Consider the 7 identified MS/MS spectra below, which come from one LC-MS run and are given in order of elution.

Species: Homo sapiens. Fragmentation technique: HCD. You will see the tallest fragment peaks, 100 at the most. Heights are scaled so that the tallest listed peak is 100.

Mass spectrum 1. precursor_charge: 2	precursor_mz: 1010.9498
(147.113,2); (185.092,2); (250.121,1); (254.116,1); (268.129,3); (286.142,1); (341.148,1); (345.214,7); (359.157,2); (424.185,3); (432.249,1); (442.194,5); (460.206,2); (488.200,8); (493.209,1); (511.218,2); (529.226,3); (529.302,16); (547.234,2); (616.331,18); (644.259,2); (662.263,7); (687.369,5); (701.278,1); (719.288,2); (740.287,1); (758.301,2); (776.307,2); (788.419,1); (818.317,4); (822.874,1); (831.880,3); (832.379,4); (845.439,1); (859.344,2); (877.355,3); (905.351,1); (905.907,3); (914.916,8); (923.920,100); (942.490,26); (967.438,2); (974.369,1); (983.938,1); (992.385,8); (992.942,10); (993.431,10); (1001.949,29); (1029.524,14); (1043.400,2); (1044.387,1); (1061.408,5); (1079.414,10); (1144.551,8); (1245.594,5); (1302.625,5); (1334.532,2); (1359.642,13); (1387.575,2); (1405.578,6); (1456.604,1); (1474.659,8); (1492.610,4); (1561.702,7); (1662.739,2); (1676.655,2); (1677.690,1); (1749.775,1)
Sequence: SSPSTSDGGTDSPGTASPSPTK [near certain, 99%]
Intensity explained: 89%
Precursor neutral mass: 2019.885 Da
Annotated peaks:
147.11 → y1
185.09 → internal SP
254.12 → b3-18
268.13 → internal PST-18
286.14 → internal PST
341.15 → b4-18
345.21 → y3
359.16 → b4
432.25 → y4
442.19 → b5-18
460.21 → b5
488.20 → internal PSTSD
529.23 → b6-18
529.30 → y5
547.23 → b6
616.33 → y6
644.26 → b7-18
662.26 → b7
687.37 → y7
701.28 → b8-18
719.29 → b8
758.30 → b9-18
776.31 → b9
788.42 → y8
822.87 → y18-18^2
831.88 → y18^2
832.38 → y18^2 isotope
845.44 → y9
859.34 → b10-18
877.36 → b10
914.92 → y20-18^2
923.92 → y20^2
942.49 → y10
967.44 → y21^2
974.37 → b11-18
992.39 → b11
1001.95 → parent-18^2
1029.52 → y11
1061.41 → b12-18
1079.41 → b12
1144.55 → y12
1245.59 → y13
1302.63 → y14
1334.53 → b15
1359.64 → y15
1387.58 → b16-18
1405.58 → b16
1474.66 → y16
1492.61 → b17
1561.70 → y17
1662.74 → y18
1749.78 → y19

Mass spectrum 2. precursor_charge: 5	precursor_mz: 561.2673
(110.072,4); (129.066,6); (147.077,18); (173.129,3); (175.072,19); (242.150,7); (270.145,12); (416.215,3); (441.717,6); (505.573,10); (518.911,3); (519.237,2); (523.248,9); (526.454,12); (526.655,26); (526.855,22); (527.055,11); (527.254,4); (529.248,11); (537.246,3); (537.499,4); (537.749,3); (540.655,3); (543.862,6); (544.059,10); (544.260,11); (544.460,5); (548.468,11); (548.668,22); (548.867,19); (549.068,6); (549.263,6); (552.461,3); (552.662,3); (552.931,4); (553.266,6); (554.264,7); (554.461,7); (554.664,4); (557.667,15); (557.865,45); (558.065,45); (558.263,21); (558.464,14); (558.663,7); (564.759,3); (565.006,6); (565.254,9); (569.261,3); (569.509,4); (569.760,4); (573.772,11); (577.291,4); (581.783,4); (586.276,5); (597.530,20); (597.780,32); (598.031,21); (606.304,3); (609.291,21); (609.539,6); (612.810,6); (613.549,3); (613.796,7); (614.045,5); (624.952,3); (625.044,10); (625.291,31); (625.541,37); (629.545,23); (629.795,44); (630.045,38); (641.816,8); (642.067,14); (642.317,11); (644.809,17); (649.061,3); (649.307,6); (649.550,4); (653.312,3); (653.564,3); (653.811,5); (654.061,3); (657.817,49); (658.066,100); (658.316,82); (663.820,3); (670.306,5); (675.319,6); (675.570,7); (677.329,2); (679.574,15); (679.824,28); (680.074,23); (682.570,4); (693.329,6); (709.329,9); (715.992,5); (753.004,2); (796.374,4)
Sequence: SSLQLQHHDTTHEAATYGSM[Oxidation]RPYR [near certain, 99%]
Intensity explained: 40%
Precursor neutral mass: 2801.300 Da
Annotated peaks:
110.07 → H immonium
147.08 → a2
175.07 → b2
270.15 → b3-18
416.22 → b4
441.72 → y7^2
505.57 → b13^3
518.91 → y13^3
523.25 → y8^2
526.45 → y22^5
526.66 → y22^5 isotope
526.86 → y22^5 2nd isotope
527.06 → y22^5 3rd isotope
529.25 → b14^3
543.86 → y23^5
544.06 → y23^5 isotope
544.26 → y23^5 2nd isotope
544.46 → y23^5 3rd isotope
548.47 → parent-64^5
548.67 → parent-64^5 isotope
548.87 → parent-64^5 2nd isotope
549.07 → parent-64^5 3rd isotope
552.93 → b15^3
553.27 → b15^3 isotope
557.67 → parent-18^5
557.87 → parent-17^5
558.07 → parent-17^5 isotope
558.26 → parent-17^5 2nd isotope
558.46 → parent-17^5 3rd isotope
565.25 → y9-17^2
573.77 → y9^2
577.29 → y10-64^2
586.28 → y15^3
609.29 → y10^2
612.81 → y11-64^2
644.81 → y11^2
670.31 → y17^3
677.33 → y12-64^2
693.33 → b12^2
709.33 → y12^2
715.99 → y18^3
796.37 → y20^3

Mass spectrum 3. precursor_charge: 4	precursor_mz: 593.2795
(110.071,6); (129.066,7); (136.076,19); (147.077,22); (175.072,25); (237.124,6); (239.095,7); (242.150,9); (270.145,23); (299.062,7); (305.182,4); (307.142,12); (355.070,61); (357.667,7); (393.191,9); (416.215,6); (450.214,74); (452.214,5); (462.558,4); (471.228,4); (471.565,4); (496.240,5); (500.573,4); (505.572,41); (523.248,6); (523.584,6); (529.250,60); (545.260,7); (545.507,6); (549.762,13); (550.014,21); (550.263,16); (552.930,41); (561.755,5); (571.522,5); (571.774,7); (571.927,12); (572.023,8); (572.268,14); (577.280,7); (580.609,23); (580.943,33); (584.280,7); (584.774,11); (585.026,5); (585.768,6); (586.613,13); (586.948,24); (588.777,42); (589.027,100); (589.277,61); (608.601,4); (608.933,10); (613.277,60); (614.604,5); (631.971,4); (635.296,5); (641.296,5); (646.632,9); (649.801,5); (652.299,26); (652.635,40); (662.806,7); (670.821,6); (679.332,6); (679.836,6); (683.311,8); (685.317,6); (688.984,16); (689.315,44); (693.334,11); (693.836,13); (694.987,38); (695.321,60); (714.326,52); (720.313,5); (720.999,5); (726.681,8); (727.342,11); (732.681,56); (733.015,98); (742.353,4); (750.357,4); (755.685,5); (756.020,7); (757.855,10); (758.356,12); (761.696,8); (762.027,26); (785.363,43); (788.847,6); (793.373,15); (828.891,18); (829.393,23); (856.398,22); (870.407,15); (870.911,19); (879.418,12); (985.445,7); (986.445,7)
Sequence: SSLQLQHHDTTHEAATYGSMR [near certain, 99%]
Intensity explained: 75%
Precursor neutral mass: 2369.089 Da
Annotated peaks:
110.07 → H immonium
136.08 → Y immonium
147.08 → a2
175.07 → b2
242.15 → internal LQ
270.15 → b3-18
307.14 → y5^2
357.67 → y6^2
393.19 → y3
416.22 → b4
450.21 → y4
462.56 → b12^3
505.57 → b13^3
529.25 → b14^3
549.76 → y19^4
550.01 → y19^4 isotope
550.26 → y19^4 2nd isotope
552.93 → b15^3
561.76 → y10^2
571.52 → y20^4
571.77 → y20^4 isotope
572.02 → y20^4 2nd isotope
586.61 → b16^3
586.95 → b16^3 isotope
588.78 → parent-18^4
589.03 → parent-17^4
589.28 → parent-17^4 isotope
613.28 → y5
614.60 → y16^3
652.30 → y17^3
652.64 → y17^3 isotope
662.81 → y12^2
688.98 → b19^3
693.33 → b12^2
693.84 → b12^2 isotope
694.99 → y18^3
695.32 → y18^3 isotope
714.33 → y6
720.31 → y13^2
732.68 → y19^3
733.02 → y19^3 isotope
757.86 → b13^2
758.36 → b13^2 isotope
761.70 → y20^3
785.36 → y7
788.85 → y14^2
793.37 → b14^2
828.89 → b15^2
829.39 → b15^2 isotope
856.40 → y8
870.41 → b16-18^2
870.91 → b16-17^2
879.42 → b16^2
985.45 → y9
986.45 → y9 isotope

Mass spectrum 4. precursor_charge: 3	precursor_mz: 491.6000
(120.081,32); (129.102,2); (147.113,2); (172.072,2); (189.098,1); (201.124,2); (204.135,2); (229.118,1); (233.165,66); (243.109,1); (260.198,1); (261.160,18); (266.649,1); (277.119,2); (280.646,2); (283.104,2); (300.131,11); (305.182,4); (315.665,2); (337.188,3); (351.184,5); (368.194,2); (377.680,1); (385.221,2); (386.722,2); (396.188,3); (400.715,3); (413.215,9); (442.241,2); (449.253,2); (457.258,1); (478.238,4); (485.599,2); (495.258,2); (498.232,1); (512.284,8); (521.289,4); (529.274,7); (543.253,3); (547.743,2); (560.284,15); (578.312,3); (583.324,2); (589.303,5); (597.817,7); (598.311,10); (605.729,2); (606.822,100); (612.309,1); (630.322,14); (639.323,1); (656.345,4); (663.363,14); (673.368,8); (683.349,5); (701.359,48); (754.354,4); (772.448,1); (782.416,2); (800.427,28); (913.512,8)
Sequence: FIGNQLVATSHTGK [near certain, 99%]
Intensity explained: 90%
Precursor neutral mass: 1471.778 Da
Annotated peaks:
120.08 → F immonium
129.10 → y1-18
147.11 → y1
172.07 → internal GN
204.14 → y2
233.17 → a2
243.11 → internal NQ
261.16 → b2
300.13 → internal GNQ
305.18 → y3
315.67 → y6^2
351.18 → y7^2
400.72 → y8^2
413.22 → internal IGNQ
442.24 → y4
457.26 → y9^2
485.60 → parent-18^3
512.28 → y10-18^2
521.29 → y10^2
529.27 → y5
543.25 → b5-17
560.28 → b5
578.31 → y11^2
597.82 → y12-18^2
598.31 → y12-17^2
606.82 → y12^2
612.31 → y6-18
630.32 → y6
656.35 → b6-17
663.36 → y13^2
673.37 → b6
683.35 → y7-18
701.36 → y7
782.42 → y8-18
800.43 → y8
913.51 → y9

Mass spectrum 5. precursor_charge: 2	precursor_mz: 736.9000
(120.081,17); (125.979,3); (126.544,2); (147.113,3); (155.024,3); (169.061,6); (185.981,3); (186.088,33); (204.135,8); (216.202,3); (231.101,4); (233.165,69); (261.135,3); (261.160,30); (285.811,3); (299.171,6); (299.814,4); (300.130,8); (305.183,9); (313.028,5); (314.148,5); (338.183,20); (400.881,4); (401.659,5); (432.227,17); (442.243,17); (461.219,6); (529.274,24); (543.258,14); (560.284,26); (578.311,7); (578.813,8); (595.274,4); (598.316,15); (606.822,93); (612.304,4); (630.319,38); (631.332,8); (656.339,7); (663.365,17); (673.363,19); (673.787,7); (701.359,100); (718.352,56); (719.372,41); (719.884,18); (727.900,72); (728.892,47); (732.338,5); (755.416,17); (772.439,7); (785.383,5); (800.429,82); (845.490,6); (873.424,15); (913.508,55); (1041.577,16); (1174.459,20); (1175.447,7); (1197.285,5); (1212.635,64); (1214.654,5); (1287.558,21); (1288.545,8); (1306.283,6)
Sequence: FIGNQLVATSHTGK [near certain, 99%]
Intensity explained: 61%
Precursor neutral mass: 1471.785 Da
Annotated peaks:
120.08 → F immonium
147.11 → y1
204.14 → y2
233.17 → a2
261.16 → b2
300.13 → internal GNQ
305.18 → y3
432.23 → b4
442.24 → y4
529.27 → y5
543.26 → b5-17
560.28 → b5
578.31 → y11^2
578.81 → y11^2 isotope
606.82 → y12^2
630.32 → y6
656.34 → b6-17
663.37 → y13^2
673.36 → b6
701.36 → y7
755.42 → b7-17
772.44 → b7
800.43 → y8
913.51 → y9
1041.58 → y10
1212.64 → y12

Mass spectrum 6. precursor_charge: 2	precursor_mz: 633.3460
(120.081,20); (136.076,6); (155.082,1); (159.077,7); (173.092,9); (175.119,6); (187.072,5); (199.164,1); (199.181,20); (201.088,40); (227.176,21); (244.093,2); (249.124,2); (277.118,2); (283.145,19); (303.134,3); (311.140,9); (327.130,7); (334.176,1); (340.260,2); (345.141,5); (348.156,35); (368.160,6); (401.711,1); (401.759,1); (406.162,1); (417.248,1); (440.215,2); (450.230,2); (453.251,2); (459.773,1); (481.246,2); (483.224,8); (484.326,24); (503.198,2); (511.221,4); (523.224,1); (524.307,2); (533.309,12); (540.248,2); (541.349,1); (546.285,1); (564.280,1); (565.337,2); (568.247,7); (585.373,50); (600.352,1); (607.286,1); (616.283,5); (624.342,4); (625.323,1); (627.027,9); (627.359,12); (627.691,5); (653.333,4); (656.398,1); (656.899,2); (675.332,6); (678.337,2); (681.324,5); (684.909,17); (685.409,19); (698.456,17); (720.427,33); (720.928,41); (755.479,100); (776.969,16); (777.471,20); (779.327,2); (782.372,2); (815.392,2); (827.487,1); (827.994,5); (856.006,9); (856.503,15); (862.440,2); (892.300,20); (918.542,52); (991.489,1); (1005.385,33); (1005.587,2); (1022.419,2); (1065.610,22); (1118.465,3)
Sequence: AEFYGITPLVR [near certain, 99%]
Intensity explained: 55%
Precursor neutral mass: 1264.677 Da
Annotated peaks:
120.08 → F immonium
136.08 → Y immonium
173.09 → a2
175.12 → y1
201.09 → b2
249.12 → internal EF-28
277.12 → internal EF
283.15 → internal FY-28
311.14 → internal FY
334.18 → internal YGI
348.16 → b3
368.16 → internal FYG
459.77 → y8^2
481.25 → internal FYGI
483.22 → a4
484.33 → y4
511.22 → b4
524.31 → y9-18^2
533.31 → y9^2
540.25 → a5
568.25 → b5
585.37 → y5
624.34 → parent-18^2
653.33 → a6
681.32 → b6
698.46 → y6
755.48 → y7
782.37 → b7
918.54 → y8
1065.61 → y9

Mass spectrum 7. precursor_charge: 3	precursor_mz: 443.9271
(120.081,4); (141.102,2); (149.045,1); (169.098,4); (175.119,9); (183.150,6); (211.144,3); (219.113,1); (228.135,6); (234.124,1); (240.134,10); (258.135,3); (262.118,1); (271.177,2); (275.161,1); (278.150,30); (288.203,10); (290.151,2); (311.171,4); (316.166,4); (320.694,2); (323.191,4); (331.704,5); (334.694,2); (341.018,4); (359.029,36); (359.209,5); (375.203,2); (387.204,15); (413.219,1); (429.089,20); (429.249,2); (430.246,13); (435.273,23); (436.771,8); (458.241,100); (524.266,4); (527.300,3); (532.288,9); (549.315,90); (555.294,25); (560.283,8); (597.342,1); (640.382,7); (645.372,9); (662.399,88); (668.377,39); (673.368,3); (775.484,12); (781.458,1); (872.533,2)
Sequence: PAAFAPILNFLR [near certain, 99%]
Intensity explained: 81%
Precursor neutral mass: 1328.759 Da
Annotated peaks:
120.08 → F immonium
141.10 → a2
169.10 → b2
175.12 → y1
183.15 → internal PI-28
211.14 → internal PI
219.11 → internal AF
228.14 → internal LN
234.12 → internal NF-28
240.13 → b3
262.12 → internal NF
271.18 → y2-17
275.16 → y4^2
288.20 → y2
290.15 → internal AAF
316.17 → internal FAP
323.19 → y5-17^2
331.70 → y5^2
359.21 → a4
375.20 → internal LNF
387.20 → b4
429.25 → internal FAPI
430.25 → a5
435.27 → y3
436.77 → y7^2
458.24 → b5
527.30 → a6
532.29 → y4-17
549.32 → y4
555.29 → b6
640.38 → a7
645.37 → y5-17
662.40 → y5
668.38 → b7
775.48 → y6
781.46 → b8
872.53 → y7